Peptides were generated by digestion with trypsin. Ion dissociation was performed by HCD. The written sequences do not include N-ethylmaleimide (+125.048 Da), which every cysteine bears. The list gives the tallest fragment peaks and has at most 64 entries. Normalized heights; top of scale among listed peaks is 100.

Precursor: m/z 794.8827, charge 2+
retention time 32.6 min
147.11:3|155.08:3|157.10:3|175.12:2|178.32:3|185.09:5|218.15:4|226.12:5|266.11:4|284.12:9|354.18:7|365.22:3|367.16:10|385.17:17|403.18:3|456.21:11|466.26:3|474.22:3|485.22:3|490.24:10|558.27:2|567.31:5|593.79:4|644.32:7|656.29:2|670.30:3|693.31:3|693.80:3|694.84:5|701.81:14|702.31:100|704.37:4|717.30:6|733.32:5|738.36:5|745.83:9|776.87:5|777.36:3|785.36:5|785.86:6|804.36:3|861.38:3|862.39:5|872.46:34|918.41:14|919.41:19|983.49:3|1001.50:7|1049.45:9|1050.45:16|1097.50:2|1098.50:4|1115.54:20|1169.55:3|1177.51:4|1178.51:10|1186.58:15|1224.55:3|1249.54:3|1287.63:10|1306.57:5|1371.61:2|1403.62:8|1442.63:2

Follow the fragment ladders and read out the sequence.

The 2+ precursor at m/z 794.8827 corresponds to a neutral mass of 1587.751 Da.

y ions, from the C-terminus, starting at water plus a proton (19.018):
y1 147.11: +128.09 = K
y2 218.15: +71.04 = A
y3 365.22: +147.07 = F
y4 466.26: +101.04 = T
y5 567.31: +101.05 = T
y6 704.37: +137.06 = H
y8 872.46: +168.09 = a gap that may be A + P (this step gives no order)
y9 1001.50: +129.04 = E
y10 1115.54: +114.04 = N
y11 1186.58: +71.04 = A
y12 1287.63: +101.05 = T
MH+ - last y ion: 301.13 = a gap, left open

In the b series, reading runs from the N-terminus and begins at a proton (1.007):
b ion 403.18: +402.17 = a gap, left open
b ion 474.22: +71.04 = A
b ion 717.30: +243.08 = a gap that may be D + Q, or E + N (this step gives no order)
b ion 1224.55: +507.25 = a gap, left open
b ion 1371.61: +147.06 = F
b ion 1442.63: +71.02 = A
MH+ - H2O - last b ion: 128.12 = K

Putting the steps together: {301.13}TANE{168.09}HTTFAK. This is not a full sequence.

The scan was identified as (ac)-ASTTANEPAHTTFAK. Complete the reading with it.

301.13: (ac)-AST, 301.127 by calculation
168.09: PA, 168.090 by calculation
Its calculated mass is 1587.753 Da, and the precursor gives 1587.751.

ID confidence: confident, 99%
What each peak is: y1 at 147.11, y2 at 218.15, b3-H2O at 284.12, y3 at 365.22, b4-H2O at 385.17, b4 at 403.18, b5-H2O at 456.21, y4 at 466.26, b5 at 474.22, y10^2 at 558.27, y5 at 567.31, y11^2 at 593.79, y12^2 at 644.32, y13^2 at 694.84, y6 at 704.37, b7 at 717.30, y14^2 at 738.36, y8 at 872.46, y9-H2O at 983.49, y9 at 1001.50, y10 at 1115.54, y11-NH3 at 1169.55, y11 at 1186.58, b12 at 1224.55, y12 at 1287.63, b13 at 1371.61, b14 at 1442.63